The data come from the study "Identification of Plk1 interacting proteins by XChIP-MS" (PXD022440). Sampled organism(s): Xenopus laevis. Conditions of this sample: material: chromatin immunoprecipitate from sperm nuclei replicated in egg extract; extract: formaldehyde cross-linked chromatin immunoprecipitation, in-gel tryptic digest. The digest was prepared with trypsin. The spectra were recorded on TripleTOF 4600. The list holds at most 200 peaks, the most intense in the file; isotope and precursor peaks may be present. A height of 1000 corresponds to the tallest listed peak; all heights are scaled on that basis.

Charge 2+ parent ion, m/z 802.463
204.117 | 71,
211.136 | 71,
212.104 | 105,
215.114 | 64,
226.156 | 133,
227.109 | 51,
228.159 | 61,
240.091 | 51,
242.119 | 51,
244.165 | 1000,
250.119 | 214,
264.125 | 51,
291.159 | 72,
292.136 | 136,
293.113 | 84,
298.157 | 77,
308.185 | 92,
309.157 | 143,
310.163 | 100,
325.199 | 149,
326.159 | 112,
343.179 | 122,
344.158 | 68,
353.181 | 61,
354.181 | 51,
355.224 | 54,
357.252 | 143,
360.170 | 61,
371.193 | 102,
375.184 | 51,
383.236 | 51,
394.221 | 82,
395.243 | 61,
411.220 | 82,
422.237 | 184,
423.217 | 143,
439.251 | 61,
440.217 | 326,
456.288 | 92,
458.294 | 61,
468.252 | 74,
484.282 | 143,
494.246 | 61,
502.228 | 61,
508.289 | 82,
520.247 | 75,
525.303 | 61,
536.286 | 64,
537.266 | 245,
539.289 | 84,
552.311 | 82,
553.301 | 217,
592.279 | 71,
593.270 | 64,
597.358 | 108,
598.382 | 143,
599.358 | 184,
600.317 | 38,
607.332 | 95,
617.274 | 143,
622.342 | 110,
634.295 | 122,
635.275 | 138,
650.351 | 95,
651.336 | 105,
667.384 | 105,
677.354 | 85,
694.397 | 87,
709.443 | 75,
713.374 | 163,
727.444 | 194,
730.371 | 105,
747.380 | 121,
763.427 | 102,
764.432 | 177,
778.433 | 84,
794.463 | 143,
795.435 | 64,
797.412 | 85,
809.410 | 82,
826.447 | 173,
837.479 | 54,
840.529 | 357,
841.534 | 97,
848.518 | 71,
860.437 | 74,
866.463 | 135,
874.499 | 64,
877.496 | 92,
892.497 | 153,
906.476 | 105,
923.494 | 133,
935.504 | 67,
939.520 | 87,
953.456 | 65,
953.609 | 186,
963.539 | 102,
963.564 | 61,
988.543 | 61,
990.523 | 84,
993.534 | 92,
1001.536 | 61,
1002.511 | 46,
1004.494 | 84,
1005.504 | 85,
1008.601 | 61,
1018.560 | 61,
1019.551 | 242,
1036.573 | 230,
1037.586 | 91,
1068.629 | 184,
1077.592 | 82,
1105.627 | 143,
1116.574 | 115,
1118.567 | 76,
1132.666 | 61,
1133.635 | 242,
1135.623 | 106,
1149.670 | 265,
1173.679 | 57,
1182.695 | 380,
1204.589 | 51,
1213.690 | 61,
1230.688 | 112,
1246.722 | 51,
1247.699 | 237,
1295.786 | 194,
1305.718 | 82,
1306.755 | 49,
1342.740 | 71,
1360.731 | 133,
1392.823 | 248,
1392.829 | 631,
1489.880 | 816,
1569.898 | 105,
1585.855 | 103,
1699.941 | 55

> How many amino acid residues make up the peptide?
Residues: 15.

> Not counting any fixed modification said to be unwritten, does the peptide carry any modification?
No, nothing to report.

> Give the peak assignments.
244.165 y2 | 357.252 y3 | 598.382 y6 | 727.444 y7 | 840.529 y8 | 953.609 y9 | 1068.629 y10 | 1182.695 y11 | 1295.786 y12 | 1392.823 y13 | 1489.880 y14 | 212.104 b2 | 309.157 b3 | 422.237 b4 | 536.286 b5 | 877.496 b8 | 1360.731 b13 | 226.156 y2-H2O | 355.224 y7-H2O++ | 292.136 b3-NH3 | 634.295 b6-NH3 | 747.380 b7-NH3 | 860.437 b8-NH3 | 1116.574 b11-H2O | 1342.740 b13-H2O | 508.289 a5 | 371.193 int IEAG | 440.217 int PLND | 537.266 int PPLND | 553.301 int PLNDI | 650.351 int PPLNDI | 841.534 y8 iso1

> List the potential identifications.
#1 NPPLNDIIEAGLIPK (confident)

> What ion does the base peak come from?
The peak at m/z 244.165 comes from y2, that is, the last 2 residues (PK), charge 1+.

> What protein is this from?
Importin subunit alpha-1 (kpna2, P52171), residues 106 to 120 (shared; other genes: 3).

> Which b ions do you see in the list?
b2, b3, b4, b5, b8 and b13.

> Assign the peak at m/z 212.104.
Identity of m/z 212.104: b2 - the first 2 residues (NP), charge 1+.